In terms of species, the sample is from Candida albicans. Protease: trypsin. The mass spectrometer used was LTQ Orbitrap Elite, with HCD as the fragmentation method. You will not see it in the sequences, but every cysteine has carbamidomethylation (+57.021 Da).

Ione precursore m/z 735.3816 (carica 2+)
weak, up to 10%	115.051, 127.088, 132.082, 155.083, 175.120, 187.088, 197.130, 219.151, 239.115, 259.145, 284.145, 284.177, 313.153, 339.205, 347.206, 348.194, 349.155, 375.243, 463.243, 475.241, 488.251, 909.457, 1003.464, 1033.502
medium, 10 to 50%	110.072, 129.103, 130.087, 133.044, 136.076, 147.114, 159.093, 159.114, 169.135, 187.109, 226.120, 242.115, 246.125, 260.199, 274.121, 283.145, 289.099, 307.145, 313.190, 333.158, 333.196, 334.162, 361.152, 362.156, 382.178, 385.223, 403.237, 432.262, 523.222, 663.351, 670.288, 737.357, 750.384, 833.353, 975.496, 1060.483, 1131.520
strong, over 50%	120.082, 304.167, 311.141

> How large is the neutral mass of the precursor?
1468.749 Da, the result of (m/z minus 1.00728) times 2.

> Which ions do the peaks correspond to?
[(147.114, "y1"), (663.351, "y5"), (750.384, "y6"), (975.496, "y8"), (488.251, "y8(2+)"), (311.141, "b2"), (382.178, "b3"), (129.103, "y1-H2O"), (130.087, "y1-NH3"), (283.145, "a2"), (313.153, "int PQS"), (339.205, "int LPQ"), (348.194, "int YAL"), (120.082, "imm F"), (136.076, "imm Y")]

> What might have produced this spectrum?
- FYALPQSPQQYK (prob. 0.99)
Apparently also in the isolation window: SGPVAGGIYFSECK/2 at m/z 736.35, with b3 242.115, y2 307.145, y4 523.222, y5 670.288, y6 833.353, y8 1003.464, y9 1060.483, y10 1131.520